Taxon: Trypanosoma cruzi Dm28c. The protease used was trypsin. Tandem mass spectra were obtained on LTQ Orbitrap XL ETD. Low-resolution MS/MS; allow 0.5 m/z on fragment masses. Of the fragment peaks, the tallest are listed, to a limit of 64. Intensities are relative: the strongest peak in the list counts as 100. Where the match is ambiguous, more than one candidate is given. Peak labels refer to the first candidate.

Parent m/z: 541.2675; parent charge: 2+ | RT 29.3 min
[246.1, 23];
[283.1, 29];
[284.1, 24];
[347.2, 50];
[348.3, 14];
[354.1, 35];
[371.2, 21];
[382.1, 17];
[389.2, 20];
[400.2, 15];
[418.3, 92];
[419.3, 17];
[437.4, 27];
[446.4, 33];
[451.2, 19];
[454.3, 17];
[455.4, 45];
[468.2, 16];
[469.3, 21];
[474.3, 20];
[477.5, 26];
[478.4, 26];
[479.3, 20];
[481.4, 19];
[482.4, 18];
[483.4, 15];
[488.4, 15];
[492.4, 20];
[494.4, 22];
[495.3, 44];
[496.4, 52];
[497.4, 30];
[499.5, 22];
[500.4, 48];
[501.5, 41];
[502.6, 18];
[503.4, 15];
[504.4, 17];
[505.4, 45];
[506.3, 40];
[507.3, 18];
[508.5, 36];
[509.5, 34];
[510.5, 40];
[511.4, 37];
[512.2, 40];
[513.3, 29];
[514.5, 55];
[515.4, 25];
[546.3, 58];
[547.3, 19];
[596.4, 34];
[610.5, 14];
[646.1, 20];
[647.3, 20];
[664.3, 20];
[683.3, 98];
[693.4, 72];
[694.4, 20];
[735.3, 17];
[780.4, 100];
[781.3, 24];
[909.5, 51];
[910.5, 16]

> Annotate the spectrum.
246.1 = y2; 347.2 = y3; 418.3 = y4; 546.3 = y5; 693.4 = y6; 780.4 = y7; 909.5 = y8; 455.4 = y8 2+; 389.2 = b4; 664.3 = b6; 735.3 = b7; 400.2 = y4-H2O; 371.2 = b4-H2O; 647.3 = b6-NH3; 419.3 = y4 M+1; 547.3 = y5 M+1; 694.4 = y6 M+1; 781.3 = y7 M+1; 910.5 = y8 M+1

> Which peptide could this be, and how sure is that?
1. ATESFQATAR: 0.99

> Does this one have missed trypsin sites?
Missed sites: 0.

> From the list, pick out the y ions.
y2, y3, y4, y5, y6, y7 and y8.

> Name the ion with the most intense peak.
m/z 780.4 is y7: the last 7 residues (SFQATAR), charge 1+.

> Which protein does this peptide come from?
Fatty acyl CoA synthetase (TCDM_11993, V5AZ02), residues 640 to 649.